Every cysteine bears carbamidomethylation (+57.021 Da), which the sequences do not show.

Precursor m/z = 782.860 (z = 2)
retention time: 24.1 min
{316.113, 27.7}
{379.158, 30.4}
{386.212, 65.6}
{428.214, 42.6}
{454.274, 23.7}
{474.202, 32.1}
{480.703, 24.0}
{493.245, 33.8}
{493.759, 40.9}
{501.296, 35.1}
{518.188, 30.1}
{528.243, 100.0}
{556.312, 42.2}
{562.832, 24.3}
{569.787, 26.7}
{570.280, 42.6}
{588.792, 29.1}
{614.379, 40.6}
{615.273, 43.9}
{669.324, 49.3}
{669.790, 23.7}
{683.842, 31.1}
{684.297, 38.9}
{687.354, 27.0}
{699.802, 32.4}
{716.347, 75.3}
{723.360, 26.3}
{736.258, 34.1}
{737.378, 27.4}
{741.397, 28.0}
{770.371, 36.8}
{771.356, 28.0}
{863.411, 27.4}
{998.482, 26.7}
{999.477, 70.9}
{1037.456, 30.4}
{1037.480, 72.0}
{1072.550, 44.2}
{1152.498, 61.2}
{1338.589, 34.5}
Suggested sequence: (+26.02)-VTWDSSFCAVNPR (prob. 90%)
Modifications: an acetaldehyde adduct on the N-terminus; Monoisotopic mass: 1563.7140 Da; Source protein: Coronin-1C (CORO1C, Q9ULV4); Residues: 32-44; Protein's organism: Homo sapiens; Order taken from the database: V1-T2, A9-V10, N11-R13
Annotated peaks: y3 386.212, b4 528.243, y5 556.312, b5 615.273, y11^2 669.790, b6-18 684.297, y6 716.347, y7 863.411, y9 1037.480, y10 1152.498, y11 1338.589

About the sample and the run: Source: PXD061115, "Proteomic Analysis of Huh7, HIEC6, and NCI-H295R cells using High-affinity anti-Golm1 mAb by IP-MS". The sample was taken from Homo sapiens. The sample: strain: HIEC-6; treatment: control IgG pull-down; extract: immunoprecipitation. Enzyme used for proteolysis: trypsin. Note that the instrument was Bruker Daltonics timsTOF series.